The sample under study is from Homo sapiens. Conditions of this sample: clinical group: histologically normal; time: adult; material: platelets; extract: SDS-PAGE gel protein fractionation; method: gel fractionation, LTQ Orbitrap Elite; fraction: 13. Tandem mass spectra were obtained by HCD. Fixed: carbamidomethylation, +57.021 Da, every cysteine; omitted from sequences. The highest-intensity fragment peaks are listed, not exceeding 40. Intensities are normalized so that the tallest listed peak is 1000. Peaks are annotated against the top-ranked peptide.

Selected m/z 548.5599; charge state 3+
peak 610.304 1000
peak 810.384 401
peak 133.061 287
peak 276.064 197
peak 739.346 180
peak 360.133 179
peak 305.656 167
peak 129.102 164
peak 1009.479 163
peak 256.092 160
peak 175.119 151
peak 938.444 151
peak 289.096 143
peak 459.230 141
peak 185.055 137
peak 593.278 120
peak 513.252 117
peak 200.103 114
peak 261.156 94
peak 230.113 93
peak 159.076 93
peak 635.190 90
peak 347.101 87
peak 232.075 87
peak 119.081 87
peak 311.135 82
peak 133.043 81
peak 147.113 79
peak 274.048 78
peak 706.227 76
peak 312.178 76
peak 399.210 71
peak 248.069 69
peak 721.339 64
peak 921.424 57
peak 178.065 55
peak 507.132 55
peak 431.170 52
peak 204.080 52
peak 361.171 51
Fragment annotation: 175.119 -> y1 +R, 312.178 -> y2 +H, 399.210 -> y3 +S, 513.252 -> y4 +N, 610.304 -> y5 +P, 305.656 -> y5++, 739.346 -> y6 +E, 810.384 -> y7 +A, 938.444 -> y8 +Q, 1009.479 -> y9 +A, 276.064 -> b2 +DC, 347.101 -> b3 +A, 507.132 -> b4 +C, 635.190 -> b5 +Q, 706.227 -> b6 +A, 593.278 -> y5-NH3, 721.339 -> y6-H2O, 361.171 -> y6-H2O++, 921.424 -> y8-NH3, 248.069 -> a2, 200.103 -> int QA, 204.080 -> int CA-CO, 232.075 -> int CA, 289.096 -> int CQ, 360.133 -> int ACQ, 431.170 -> int ACQA, 133.043 -> imm(C(cam))
Putative IDs:
1) DCACQAQAEPNSHR (confidence 0.99)
Calculated monoisotopic mass: 1642.6576 Da | Mass error: +0.1 ppm | Protein: Integrin beta-3 (ITGB3, P05106) | Location: 460-473 | Taxon: Homo sapiens | Observed mass: 1642.658 Da | Order not shown by the fragments: D1-C2